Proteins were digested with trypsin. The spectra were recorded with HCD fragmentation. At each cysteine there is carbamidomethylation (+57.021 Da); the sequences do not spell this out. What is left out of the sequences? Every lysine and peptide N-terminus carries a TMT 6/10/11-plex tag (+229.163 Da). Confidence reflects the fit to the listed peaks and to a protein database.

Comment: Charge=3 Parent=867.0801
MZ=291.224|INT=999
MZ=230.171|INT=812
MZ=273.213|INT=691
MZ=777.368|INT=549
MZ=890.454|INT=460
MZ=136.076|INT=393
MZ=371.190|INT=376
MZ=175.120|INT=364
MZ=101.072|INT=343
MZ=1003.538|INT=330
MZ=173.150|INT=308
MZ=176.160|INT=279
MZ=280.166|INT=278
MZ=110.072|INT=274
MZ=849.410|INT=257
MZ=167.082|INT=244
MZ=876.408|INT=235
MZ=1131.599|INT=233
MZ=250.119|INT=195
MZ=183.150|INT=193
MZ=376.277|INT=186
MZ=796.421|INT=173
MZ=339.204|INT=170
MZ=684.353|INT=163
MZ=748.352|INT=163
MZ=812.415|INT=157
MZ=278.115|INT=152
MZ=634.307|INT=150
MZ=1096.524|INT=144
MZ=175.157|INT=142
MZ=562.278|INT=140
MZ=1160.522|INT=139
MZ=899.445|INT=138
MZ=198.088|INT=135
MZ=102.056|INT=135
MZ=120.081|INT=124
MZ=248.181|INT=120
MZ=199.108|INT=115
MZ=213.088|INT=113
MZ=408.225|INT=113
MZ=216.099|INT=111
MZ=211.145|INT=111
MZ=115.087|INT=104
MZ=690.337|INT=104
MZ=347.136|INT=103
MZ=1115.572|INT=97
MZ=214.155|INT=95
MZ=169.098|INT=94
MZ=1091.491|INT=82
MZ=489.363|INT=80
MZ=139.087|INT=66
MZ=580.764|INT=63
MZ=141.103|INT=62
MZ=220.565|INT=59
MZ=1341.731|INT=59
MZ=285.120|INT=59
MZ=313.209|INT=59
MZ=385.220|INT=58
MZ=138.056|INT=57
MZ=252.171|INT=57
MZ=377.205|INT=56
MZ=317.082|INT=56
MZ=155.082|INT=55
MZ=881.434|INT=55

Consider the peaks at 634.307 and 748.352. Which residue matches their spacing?
The step is 114.045; asparagine (N) has residue mass 114.043 and matches it.

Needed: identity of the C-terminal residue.
Arginine, symbol R.

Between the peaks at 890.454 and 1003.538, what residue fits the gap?
The step is 113.084; leucine or isoleucine (L/I) has residue mass 113.084 and matches it.

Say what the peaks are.
175.120 y1 +R, 562.278 y4 +CNI, 690.337 y5 +Q, 777.368 y6 +S, 890.454 y7 +L, 1003.538 y8 +L, 1131.599 y9 +Q, 1341.731 y11 +PL, 377.205 b1 +M[+15.9949], 634.307 b3 +EQ, 748.352 b4 +N, 876.408 b5 +Q, 1091.491 b7 +SQ, 385.220 y3-17, 684.353 b4-64, 812.415 b5-64, 899.445 b6-64, 1160.522 b8-98, 339.204 internal-PLQ, 101.072 imm(Q), 102.056 imm(E), 230.171 cleaved tag

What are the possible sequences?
{"M[+15.9949]EQNQSQS[+79.9663]PLQLLSQCNIR": 0.90, "M[+15.9949]EQNQS[+79.9663]QSPLQLLSQCNIR": 0.10}

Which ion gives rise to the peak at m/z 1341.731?
At m/z 1341.731: y11, corresponding to the last 11 residues (PLQLLSQCNIR), charge 1+.

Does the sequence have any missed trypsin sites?
Count: 0.